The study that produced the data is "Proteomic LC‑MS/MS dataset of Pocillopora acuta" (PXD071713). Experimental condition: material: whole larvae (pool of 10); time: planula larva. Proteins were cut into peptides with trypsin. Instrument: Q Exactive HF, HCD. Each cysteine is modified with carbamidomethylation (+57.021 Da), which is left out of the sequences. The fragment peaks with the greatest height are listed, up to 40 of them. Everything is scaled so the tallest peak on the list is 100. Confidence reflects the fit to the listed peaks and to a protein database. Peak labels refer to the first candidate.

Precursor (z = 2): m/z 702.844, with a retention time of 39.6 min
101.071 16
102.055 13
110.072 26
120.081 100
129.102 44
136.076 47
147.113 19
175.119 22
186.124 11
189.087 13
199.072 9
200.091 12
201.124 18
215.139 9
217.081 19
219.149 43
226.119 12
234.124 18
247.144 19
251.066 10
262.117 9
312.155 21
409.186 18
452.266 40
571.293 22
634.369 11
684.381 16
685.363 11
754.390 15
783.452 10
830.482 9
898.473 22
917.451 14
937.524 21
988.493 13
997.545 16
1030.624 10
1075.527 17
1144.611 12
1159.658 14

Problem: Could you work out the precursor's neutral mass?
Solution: 1403.673 Da, the result of (m/z minus 1.00728) times 2.

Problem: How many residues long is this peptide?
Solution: Its length is 12 residues.

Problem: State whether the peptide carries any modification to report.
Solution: No, there is none to report.

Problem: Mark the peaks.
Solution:
y1: 147.113
y6: 754.390
y7: 917.451
y8: 988.493
y9: 1075.527
b2: 217.081
y1-H2O: 129.102
y2-H2O: 186.124
b2-H2O: 199.072
b3-H2O: 312.155
a2: 189.087
immonium Q: 101.071
immonium F: 120.081
immonium Y: 136.076

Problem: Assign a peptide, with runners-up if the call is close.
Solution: DTLSAYFQQFGK
Confidence: almost certain
Probably mixed in: NFFVDVLGPNQR (2+, m/z 703.36): y1 175.119, b2 262.117, b3 409.186, y5 571.293, y6 684.381, y7 783.452, y8 898.473, y9 997.545, y10 1144.611